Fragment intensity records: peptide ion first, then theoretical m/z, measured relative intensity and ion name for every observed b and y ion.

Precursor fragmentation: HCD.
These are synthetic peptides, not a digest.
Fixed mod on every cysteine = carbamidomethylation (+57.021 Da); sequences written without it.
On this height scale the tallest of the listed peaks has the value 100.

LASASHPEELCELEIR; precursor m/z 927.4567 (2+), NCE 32
175.119	9	y1+
185.128	4	b2+
272.160	4	b3+
288.203	15	y2+
343.198	1	b4+
430.230	2	b5+
530.330	5	y4+
531.268	2	y8++
567.289	18	b6+
598.274	1	b11++
644.316	6	y10++
659.372	2	y5+
664.341	1	b7+
712.846	8	y11++
756.362	3	y12++
791.880	2	y13++
793.384	1	b8+
819.403	5	y6+
835.396	6	y14++
870.915	3	y15++
922.427	2	b9+
932.487	6	y7+
1035.510	2	b10+
1061.530	6	y8+
1190.572	7	y9+
1195.541	1	b11+
1287.625	100	y10+
1324.584	2	b12+
1424.684	7	y11+
1437.668	1	b13+
1511.716	5	y12+
1566.710	2	b14+
1669.785	1	y14+
1679.795	1	b15+

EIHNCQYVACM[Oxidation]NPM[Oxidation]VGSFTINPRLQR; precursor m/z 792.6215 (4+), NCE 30
175.119	11	y1+
380.193	4	b3+
391.666	5	b6++
473.198	13	b7++
544.628	62	y14+++
572.833	5	y9++
616.349	6	y10++
644.860	53	y11++
694.394	44	y12++
767.912	19	y13++
782.325	21	b6+
816.438	100	y14++
873.459	17	y15++
945.388	31	b7+
946.977	5	y16++
1026.992	5	y17++
1044.457	25	b8+
1062.511	15	y18++
1115.494	22	b9+

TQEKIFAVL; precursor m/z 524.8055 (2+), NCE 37
132.102	100	y1+
230.114	86	b2+
231.170	40	y2+
359.156	44	b3+
374.205	2	b6++
409.724	2	b7++
459.258	1	b8++
487.251	23	b4+
600.335	43	b5+
690.455	1	y6+
747.404	24	b6+
818.441	51	b7+
917.509	4	b8+

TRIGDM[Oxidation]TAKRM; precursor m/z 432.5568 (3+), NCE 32
217.631	3	y3++
253.149	10	y4++
258.156	12	b2+
272.148	8	b5++
303.673	10	y5++
306.159	11	y2+
377.191	8	y6++
428.262	7	b4+
434.254	40	y3+
505.292	58	y4+
519.757	3	y9++
543.289	100	b5+
606.339	31	y5+
690.324	9	b6+

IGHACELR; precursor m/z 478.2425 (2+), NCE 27
171.113	2	b2+
175.119	5	y1+
288.203	16	y2+
308.172	19	b3+
379.209	5	b4+
393.190	100	y6++
417.246	2	y3+
421.701	61	y7++
539.240	1	b5+
577.276	20	y4+
648.313	45	y5+
668.282	6	b6+
781.366	2	b7+
785.372	6	y6+
842.394	8	y7+

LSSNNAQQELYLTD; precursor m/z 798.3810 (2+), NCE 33
134.045	10	y1+
201.123	7	b2+
235.092	100	y2+
348.177	13	y3+
516.241	5	b5+
587.278	8	b6+
715.337	8	b7+
843.396	9	b8+
972.438	34	b9+
1085.522	23	b10+
1248.585	5	b11+

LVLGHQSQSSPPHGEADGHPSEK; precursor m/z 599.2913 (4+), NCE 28
147.113	2	y1+
213.160	23	b2+
230.624	1	y4++
276.155	1	y2+
324.695	1	b6++
326.244	1	b3+
327.664	4	y6++
363.187	1	y3+
388.507	1	y11+++
432.240	1	b8++
453.209	6	y13+++
460.240	7	y4+
475.756	1	b9++
482.220	1	y14+++
511.231	1	y15+++
513.728	1	y10++
519.272	1	b10++
520.324	1	b5+
582.257	2	y11++
625.614	1	y18+++
630.784	2	y12++
645.642	1	b19+++
648.383	1	b6+
654.321	2	y6+
671.300	10	y19+++
679.310	18	y13++
684.855	1	b13++
690.307	15	y20+++
722.826	4	y14++
728.002	100	y21+++
735.415	1	b7+
750.017	1	b22+++
761.025	19	y22+++
766.342	7	y15++
769.348	1	y7+
830.372	1	y16++
840.385	1	y8+
870.919	2	b17++
873.888	3	y17++
899.429	1	b18++
937.917	2	y18++
950.505	1	b9+
1026.449	2	y10+
1037.537	1	b10+
1260.560	1	y12+

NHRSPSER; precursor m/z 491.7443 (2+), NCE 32
175.119	100	y1+
252.109	23	b2+
304.162	10	y2+
366.193	10	y6++
391.194	8	y3+
404.688	5	b7++
408.210	14	b3+
434.723	19	y7++
488.246	13	y4+
495.242	9	b4+
575.278	32	y5+
808.370	37	b7+

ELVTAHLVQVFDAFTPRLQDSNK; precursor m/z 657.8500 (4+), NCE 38
147.113	61	y1+
243.134	63	b2+
261.156	52	y2+
348.188	81	y3+
463.215	19	y4+
479.259	34	y8++
529.783	25	y9++
603.317	40	y10++
638.836	96	y11++
651.346	29	b6+
696.349	87	y12++
705.704	16	y18+++
712.383	12	b13++
764.430	21	b7+
769.884	80	y13++
819.418	29	y14++
863.499	22	b8+
883.447	13	y15++
932.981	14	y16++
957.511	100	y8+
991.557	23	b9+
1058.559	56	y9+
1205.627	28	y10+
1276.664	22	y11+
1391.691	15	y12+
1538.760	21	y13+

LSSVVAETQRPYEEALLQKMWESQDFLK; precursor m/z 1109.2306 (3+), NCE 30
147.113	36	y1+
201.123	19	b2+
260.197	35	y2+
288.155	15	b3+
387.224	26	b4+
407.265	37	y3+
486.292	14	b5+
522.292	17	y4+
650.351	8	y5+
656.324	24	y10++
686.372	10	b7+
720.353	21	y11++
730.873	19	b13++
737.383	53	y6+
776.895	23	y12++
795.394	34	b14++
830.912	53	b15++
833.437	12	y13++
866.425	34	y7+
868.956	11	y14++
887.455	33	b16++
933.477	11	y15++
1008.026	11	b18++
1052.505	90	y8+
1071.579	53	b10+
1137.594	50	b20++
1183.545	100	y9+
1295.155	11	b22++
1311.640	44	y10+
1320.660	13	y21++
1385.181	19	y22++
1439.699	27	y11+
1460.213	17	b25++
1460.738	38	b13+
1470.234	33	y24++
1533.747	14	b26++
1552.783	24	y12+
1589.781	14	b14+
1660.818	18	b15+
1886.986	14	b17+